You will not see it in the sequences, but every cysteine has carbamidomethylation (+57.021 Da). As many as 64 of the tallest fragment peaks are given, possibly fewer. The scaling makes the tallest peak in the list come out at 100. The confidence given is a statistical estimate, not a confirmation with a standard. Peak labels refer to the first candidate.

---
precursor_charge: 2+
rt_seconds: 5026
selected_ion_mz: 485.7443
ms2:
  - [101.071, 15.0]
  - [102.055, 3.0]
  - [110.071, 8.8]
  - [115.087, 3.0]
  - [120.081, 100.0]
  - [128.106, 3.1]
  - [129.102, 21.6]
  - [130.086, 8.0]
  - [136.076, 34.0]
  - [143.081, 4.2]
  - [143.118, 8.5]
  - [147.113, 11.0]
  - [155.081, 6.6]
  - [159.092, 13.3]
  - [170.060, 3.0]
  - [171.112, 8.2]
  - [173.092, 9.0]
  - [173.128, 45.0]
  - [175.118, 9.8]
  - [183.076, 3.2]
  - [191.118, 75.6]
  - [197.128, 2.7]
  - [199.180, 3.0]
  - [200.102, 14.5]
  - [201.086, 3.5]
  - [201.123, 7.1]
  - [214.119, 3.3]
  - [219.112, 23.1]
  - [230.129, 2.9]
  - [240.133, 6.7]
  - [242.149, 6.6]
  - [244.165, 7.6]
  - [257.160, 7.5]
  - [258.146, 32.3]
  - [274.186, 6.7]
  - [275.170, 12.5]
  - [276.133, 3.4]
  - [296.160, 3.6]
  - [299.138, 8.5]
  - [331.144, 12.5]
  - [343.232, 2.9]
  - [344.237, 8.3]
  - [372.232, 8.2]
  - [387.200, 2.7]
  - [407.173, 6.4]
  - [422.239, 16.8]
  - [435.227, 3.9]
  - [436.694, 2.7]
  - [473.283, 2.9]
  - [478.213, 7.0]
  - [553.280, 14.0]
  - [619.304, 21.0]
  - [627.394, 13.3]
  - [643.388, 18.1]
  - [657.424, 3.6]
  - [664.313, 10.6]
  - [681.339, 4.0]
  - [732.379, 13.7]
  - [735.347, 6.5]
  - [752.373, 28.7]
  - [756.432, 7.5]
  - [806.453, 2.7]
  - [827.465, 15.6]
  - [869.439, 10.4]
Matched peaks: y1 at 147.113; y2 at 275.170; y3 at 422.239; y4 at 553.280; y5 at 681.339; y6 at 752.373; b2 at 219.112; y1-18 at 129.102; y1-17 at 130.086; y2-18 at 257.160; y2-17 at 258.146; y5-17 at 664.313; y6-17 at 735.347; a2 at 191.118; int. AQ at 200.102; int. FQ at 276.133; int. AQM at 331.144; int. QMF at 407.173; int. FAQM at 478.213; imm. Q at 101.071; imm. F at 120.081
Interpretation: AFAQMFQK (almost certain)
Mods: none
Mass error: -0.2 ppm
Explained intensity: 54%
Backbone bonds with an ion: 6 of 7
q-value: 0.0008
Precursor neutral mass: 969.474 Da
Order not shown by the fragments: A1-F2

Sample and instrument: The digestion used trypsin. The spectra were recorded on Q Exactive.